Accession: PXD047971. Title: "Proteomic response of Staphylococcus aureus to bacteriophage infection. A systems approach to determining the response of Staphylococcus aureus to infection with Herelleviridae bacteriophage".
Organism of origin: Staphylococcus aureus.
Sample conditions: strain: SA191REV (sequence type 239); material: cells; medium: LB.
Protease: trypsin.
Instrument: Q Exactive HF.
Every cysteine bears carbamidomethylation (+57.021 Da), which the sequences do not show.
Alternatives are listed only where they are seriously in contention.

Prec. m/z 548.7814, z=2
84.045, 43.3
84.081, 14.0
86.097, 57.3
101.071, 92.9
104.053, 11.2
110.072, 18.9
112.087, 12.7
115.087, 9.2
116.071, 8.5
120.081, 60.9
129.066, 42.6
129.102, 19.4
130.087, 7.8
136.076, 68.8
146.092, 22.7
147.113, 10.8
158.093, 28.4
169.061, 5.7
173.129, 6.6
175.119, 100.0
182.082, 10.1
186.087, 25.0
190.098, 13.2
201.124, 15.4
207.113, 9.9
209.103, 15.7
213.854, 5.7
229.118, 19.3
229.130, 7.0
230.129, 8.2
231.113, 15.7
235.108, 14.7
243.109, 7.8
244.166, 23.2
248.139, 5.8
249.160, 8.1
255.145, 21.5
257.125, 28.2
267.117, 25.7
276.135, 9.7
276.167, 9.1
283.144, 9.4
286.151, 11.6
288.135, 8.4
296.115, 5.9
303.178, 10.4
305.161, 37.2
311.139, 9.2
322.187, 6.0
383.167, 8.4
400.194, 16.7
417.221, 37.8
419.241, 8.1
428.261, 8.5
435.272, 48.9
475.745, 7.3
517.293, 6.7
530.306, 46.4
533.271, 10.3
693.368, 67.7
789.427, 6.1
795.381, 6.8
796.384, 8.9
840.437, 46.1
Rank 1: AGQFYINQR - confident, 99%
PTMs: none; Chemical formula: C49H73N15O14; Mass error: +1.9 ppm; Matched intensity: 62%; Bond coverage: 7 of 8; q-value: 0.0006; Protein match: Small ribosomal subunit protein uS2 (rpsB, P66543); Protein positions: 87-95; Organism: Staphylococcus aureus; Neutral mass: 1095.548 Da; Residues whose order the peaks leave open: A1-G2
Peaks accounted for: 84.045 -> Q-NH3 immonium, 86.097 -> L/I immonium, 101.071 -> a2, 112.087 -> R-NH3 immonium, 120.081 -> F immonium, 129.066 -> b2, 136.076 -> Y immonium, 158.093 -> y1-NH3, 175.119 -> y1, 186.087 -> internal-GQ, 229.130 -> a3, 243.109 -> internal-NQ, 248.139 -> internal-QF-CO, 257.125 -> b3, 276.135 -> internal-QF, 283.144 -> internal-FY-CO, 286.151 -> y2-NH3, 303.178 -> y2, 311.139 -> internal-FY, 400.194 -> y3-NH3, 417.221 -> y3, 530.306 -> y4, 693.368 -> y5, 840.437 -> y6